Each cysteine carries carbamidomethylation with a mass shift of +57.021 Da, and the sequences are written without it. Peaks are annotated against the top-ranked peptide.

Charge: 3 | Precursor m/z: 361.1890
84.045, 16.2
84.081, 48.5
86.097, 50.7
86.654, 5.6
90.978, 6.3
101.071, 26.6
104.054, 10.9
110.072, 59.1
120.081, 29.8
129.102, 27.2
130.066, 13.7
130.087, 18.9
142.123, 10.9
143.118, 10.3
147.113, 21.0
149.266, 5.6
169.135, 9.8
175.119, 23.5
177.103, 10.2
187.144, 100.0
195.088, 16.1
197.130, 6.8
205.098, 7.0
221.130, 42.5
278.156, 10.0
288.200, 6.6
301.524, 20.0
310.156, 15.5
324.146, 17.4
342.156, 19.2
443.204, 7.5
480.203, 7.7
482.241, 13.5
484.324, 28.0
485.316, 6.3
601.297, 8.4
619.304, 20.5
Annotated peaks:
| m/z | ion |
|---|---|
| 84.08 | immonium K-NH3 |
| 86.10 | immonium L/I |
| 104.05 | immonium M |
| 110.07 | immonium H |
| 120.08 | immonium F |
| 129.10 | y1-H2O |
| 130.09 | y1-NH3 |
| 147.11 | y1 |
| 177.10 | internal GF-CO |
| 187.14 | a2 |
| 195.09 | internal HG |
| 197.13 | b2-H2O |
| 205.10 | internal GF |
| 278.16 | y2 |
| 310.16 | y5++ |
| 342.16 | internal FHG |
| 443.20 | internal TFHG |
| 482.24 | y4 |
| 619.30 | y5 |
Top candidate: TITFHGFMK
Confidence: 0.98
Other possibilities: none
Modifications: none; Molecular formula: C51H76N12O12S; Precursor mass error: +2.3 ppm; Matched intensity: 65%; Bonds covered: 4 of 8; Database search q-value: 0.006; Source protein: DNA topoisomerase 1 (topA, A0ABY6I9D3); Organism: Streptomyces peucetius; Observed mass: 1080.545 Da

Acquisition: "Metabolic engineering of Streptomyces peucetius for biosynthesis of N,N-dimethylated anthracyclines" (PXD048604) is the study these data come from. The sample derives from Streptomyces peucetius subsp. caesius. The protein sample was treated with trypsin for digestion. Fragment spectra were generated by HCD and measured on Q Exactive HF.